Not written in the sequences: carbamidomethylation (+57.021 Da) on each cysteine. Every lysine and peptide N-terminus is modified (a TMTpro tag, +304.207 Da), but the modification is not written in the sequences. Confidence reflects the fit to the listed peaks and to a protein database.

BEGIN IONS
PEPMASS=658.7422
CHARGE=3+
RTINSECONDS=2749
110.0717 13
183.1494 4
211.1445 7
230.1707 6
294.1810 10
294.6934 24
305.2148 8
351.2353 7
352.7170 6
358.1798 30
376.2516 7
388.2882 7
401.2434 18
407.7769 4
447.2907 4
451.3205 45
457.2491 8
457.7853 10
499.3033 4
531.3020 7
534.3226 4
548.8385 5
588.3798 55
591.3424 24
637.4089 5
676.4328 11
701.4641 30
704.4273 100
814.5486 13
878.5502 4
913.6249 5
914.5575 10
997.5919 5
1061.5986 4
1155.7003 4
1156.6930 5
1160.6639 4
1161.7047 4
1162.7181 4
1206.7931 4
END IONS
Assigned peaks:
| m/z | ion |
|---|---|
| 110.07 | imm(H) |
| 183.15 | int LP-CO |
| 211.14 | int LP |
| 294.69 | y2(2+) |
| 305.21 | cleaved tag |
| 351.24 | y3(2+) |
| 358.18 | int PLM[+15.9949] |
| 376.25 | b1 |
| 407.78 | y4(2+) |
| 447.29 | b2 |
| 451.32 | y1 |
| 457.25 | int PLM[+15.9949]V |
| 534.32 | b3 |
| 588.38 | y2 |
| 591.34 | b4 |
| 637.41 | parent-CH4SO(3+) |
| 676.43 | a5 |
| 701.46 | y3 |
| 704.43 | b5 |
| 814.55 | y4 |
| 913.62 | y5 |
| 914.56 | b7 |
| 1061.60 | b8 |
| 1160.66 | b9 |
| 1206.79 | y8-CH4SO |
Potential peptides: {"AASGLPLM[+15.9949]VIIHK": "99%"}
Theoretical neutral mass: 1973.1993 Da; Bond coverage: 11 of 12; From protein: Thioredoxin domain-containing protein 12 (TXNDC12, O95881); Residues: 51-63; Species: Homo sapiens; Order not shown by the fragments: P6-L7

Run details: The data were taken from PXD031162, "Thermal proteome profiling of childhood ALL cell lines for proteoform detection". Species of origin: Homo sapiens. The sample: material: cells; health: childhood B cell precursor acute lymphoblastic leukemia; extract: soluble protein after heat treatment; fraction: 57. Protease used: trypsin. Recorded with HCD fragmentation (instrument: Q Exactive HF).